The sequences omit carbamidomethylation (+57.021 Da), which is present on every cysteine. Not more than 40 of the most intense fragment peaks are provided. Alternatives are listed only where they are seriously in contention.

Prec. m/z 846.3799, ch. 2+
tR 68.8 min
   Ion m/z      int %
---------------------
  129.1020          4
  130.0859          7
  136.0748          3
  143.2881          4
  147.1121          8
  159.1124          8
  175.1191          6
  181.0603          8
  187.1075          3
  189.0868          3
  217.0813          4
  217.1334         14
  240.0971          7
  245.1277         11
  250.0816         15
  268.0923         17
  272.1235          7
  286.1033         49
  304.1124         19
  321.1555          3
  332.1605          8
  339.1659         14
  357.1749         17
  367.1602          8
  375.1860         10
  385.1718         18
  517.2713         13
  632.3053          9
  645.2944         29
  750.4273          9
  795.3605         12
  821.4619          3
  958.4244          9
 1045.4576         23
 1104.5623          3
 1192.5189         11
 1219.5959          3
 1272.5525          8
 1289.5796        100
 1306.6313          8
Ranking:
1) ESSVPFSYYDNQQK [confident, 99%]
Molecular formula: C75H106N18O27
Precursor mass error: -1.3 ppm
Matched intensity: 72%
Bonds covered: 10 of 13
Protein: Glutamate/aspartate import solute-binding protein (gltI, P37902)
Protein positions: 48-61
Order taken from the database: E1-S2, N11-Q13
Fragment annotation: 147.1121 (y1) | 517.2713 (y4) | 632.3053 (y5) | 795.3605 (y6) | 958.4244 (y7) | 1045.4576 (y8) | 1192.5189 (y9) | 1289.5796 (y10) | 645.2944 (y10(2+)) | 217.0813 (b2) | 304.1124 (b3) | 129.1020 (y1-H2O) | 130.0859 (y1-NH3) | 1272.5525 (y10-NH3) | 286.1033 (b3-H2O) | 385.1718 (b4-H2O) | 189.0868 (a2) | 159.1124 (internal SV-CO) | 187.1075 (internal SV) | 217.1334 (internal PF-CO) | 245.1277 (internal PF) | 332.1605 (internal PFS) | 136.0748 (Imm-Y)

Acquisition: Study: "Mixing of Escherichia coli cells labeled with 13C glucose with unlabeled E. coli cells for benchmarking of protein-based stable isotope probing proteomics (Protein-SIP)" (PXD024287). This sample is of Escherichia coli origin. Experimental condition: strain: K-12; material: cell pellet; medium: M9 minimal medium with glucose. The sample was digested using trypsin. Instrument and fragmentation method: Q Exactive Plus, HCD.